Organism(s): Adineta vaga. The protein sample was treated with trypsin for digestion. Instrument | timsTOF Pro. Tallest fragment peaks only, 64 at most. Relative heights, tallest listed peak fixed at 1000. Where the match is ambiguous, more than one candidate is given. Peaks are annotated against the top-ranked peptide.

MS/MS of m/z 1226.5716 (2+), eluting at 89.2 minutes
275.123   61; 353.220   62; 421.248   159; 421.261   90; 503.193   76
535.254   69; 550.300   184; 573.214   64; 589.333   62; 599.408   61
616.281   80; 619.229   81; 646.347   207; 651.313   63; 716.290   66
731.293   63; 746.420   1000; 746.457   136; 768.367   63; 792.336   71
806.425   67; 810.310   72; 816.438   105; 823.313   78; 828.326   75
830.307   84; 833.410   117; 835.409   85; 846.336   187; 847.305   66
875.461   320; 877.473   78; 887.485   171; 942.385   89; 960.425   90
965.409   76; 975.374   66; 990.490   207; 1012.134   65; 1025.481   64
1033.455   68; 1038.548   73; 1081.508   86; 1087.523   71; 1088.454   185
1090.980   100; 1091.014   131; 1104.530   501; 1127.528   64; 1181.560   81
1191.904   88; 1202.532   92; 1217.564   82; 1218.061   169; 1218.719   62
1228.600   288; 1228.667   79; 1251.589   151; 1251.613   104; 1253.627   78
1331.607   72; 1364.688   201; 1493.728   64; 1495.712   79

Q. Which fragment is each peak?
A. 421.261 y3 | 550.300 y4 | 746.420 y6 | 875.461 y7 | 990.490 y8 | 1104.530 y9 | 1251.589 y10 | 1364.688 y11 | 1493.728 y12 | 1033.455 y17²⁺ | 616.281 b5 | 731.293 b6 | 846.336 b7 | 1088.454 b9 | 1087.523 y9-NH3 | 1081.508 y18-NH3²⁺ | 828.326 b7-H2O | 942.385 b8-NH3 | 1331.607 b11-NH3 | 1217.564 p-H2O²⁺ | 1218.061 p-NH3²⁺ | 503.193 internal-C(+57.02)IND

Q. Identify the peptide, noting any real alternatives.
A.
1) LC(+57.02)INDDDIELFNDEPVEFVR (confidence 99%)

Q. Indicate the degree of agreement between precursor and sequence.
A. Using the theoretical m/z of 1226.5705, one obtains an error of +0.9 ppm.

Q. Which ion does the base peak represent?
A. m/z 746.420, ion y6, the last 6 residues (PVEFVR), charge 1+.